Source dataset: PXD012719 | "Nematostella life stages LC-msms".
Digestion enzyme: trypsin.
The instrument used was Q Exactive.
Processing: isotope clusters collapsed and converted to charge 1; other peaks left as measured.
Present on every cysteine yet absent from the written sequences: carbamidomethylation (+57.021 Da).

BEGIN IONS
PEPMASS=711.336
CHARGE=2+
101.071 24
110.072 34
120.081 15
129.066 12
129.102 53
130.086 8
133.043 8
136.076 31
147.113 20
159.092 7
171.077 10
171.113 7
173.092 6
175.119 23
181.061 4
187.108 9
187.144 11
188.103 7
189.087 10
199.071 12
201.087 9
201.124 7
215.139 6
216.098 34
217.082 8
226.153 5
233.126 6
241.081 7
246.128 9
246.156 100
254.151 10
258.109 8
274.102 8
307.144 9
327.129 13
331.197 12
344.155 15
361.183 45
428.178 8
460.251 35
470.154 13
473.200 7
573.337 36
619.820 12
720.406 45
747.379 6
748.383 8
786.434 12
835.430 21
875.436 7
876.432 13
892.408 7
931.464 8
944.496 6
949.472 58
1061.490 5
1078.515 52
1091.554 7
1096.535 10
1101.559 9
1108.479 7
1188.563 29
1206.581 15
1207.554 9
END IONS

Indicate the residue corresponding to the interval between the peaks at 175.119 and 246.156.
Observed 71.037, residue mass 71.037, matched to alanine (A).

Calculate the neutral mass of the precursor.
Applying (m/z − 1.00728) × 2 yields 1420.657 Da.

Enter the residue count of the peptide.
Peptide length = 12 residues.

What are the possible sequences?
TNQENDFLVDAR, probability 0.99

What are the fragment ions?
y2 246.156, y8 949.472, y9 1078.515, y3 361.183, y6 720.406, y5 573.337, y4 460.251, b2 216.098, y10-H2O 1188.563, Q immonium 101.071, y1 175.119, y7 835.430, y10 1206.581, F immonium 120.081, b3 344.155, b3-NH3 327.129, b2-NH3 199.071, QE internal 258.109, y8-H2O 931.464, b4 473.200, a2 188.103, b9 1061.490

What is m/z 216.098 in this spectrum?
m/z: 216.098 | Ion: b2 | Description: the first 2 residues (TN), charge 1+

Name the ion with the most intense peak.
The peak at m/z 246.156 comes from y2, that is, the last 2 residues (AR), charge 1+.

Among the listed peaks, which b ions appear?
b2, b3, b4 and b9.